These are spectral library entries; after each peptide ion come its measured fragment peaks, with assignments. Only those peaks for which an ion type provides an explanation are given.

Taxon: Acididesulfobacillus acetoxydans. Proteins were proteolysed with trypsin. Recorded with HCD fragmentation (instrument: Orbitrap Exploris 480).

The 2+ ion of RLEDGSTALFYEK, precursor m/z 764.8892
120.081;539 = imm F
129.103;384 = y1-H2O
130.087;162 = y1-NH3
136.077;521 = imm Y
147.114;421 = y1
258.145;363 = y2-H2O
276.157;356 = y2
293.115;101 = internal-YE
311.143;75 = internal-FY
406.700;210 = b8-H2O++
415.709;112 = b8++
439.221;497 = y3
472.249;225 = b9++
514.265;500 = b4
545.785;87 = b10++
586.296;201 = y4
699.370;80 = y5
755.883;352 = prec-H2O++
756.378;497 = prec-NH3++
759.374;95 = b7
802.410;88 = a8
830.408;501 = b8
915.494;195 = a9
943.489;989 = b9
1015.518;213 = y9
1090.559;999 = b10
1225.634;171 = a11
1253.614;381 = b11
1354.659;96 = y12-H2O
1382.664;463 = b12
P(correct): 0.99

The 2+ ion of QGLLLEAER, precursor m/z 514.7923
101.072;123 = a1
168.078;166 = b2-H2O
175.120;281 = y1
282.147;115 = b3-NH3
299.173;193 = b3
375.203;263 = y3
486.234;118 = y4-H2O
504.245;682 = y4
505.788;999 = prec-H2O++
617.329;916 = y5
730.416;534 = y6
843.499;209 = y7
900.519;135 = y8
P(correct): 0.99

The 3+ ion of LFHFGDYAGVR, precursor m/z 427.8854
110.072;304 = imm H
120.081;315 = imm F
136.076;747 = imm Y
158.094;90 = y1-NH3
175.120;330 = y1
274.191;67 = y2
285.135;224 = internal-FH
314.184;77 = y3-NH3
331.210;999 = y3
359.173;84 = b6++
385.217;83 = y4-NH3
398.221;196 = b3
402.248;691 = y4
457.185;190 = internal-HFGD
565.314;156 = y5
717.336;284 = b6
880.401;132 = b7
884.432;185 = y8
P(correct): 0.99

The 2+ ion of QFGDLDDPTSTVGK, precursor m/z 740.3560
101.072;237 = a1
120.082;266 = imm F
129.103;986 = y1-H2O
186.125;635 = y2-H2O
204.136;568 = y2
248.141;415 = a2
276.136;371 = b2
303.206;203 = y3
430.172;198 = b4-H2O
431.160;630 = b4-NH3
491.283;191 = y5
689.384;999 = y7
731.354;657 = prec-H2O++
731.852;882 = prec-NH3++
773.315;362 = b7-H2O
804.419;310 = y8
919.441;560 = y9
1032.543;238 = y10
1204.583;397 = y12
P(correct): 0.99

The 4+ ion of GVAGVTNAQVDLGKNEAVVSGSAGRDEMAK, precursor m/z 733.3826
129.103;999 = a2
147.113;94 = y1
157.098;480 = b2
228.135;188 = b3
285.157;169 = b4
554.761;73 = y11++
604.291;81 = y12++
689.352;63 = y14++
754.382;127 = y22+++
778.063;156 = y23+++
778.394;257 = y23+++ M+1
810.893;66 = y16++
816.078;273 = y24+++
849.763;741 = y25+++
882.785;69 = y26+++
883.118;142 = y26+++ M+1
901.788;301 = y27+++
925.466;330 = y28+++
959.983;112 = y19++
1017.507;278 = y20++
1021.483;84 = y10
1067.048;178 = y21++
1108.508;183 = y11
1122.555;81 = y22-NH3++
1131.077;93 = y22++
1166.590;125 = y23++
1207.580;113 = y12
P(correct): 0.90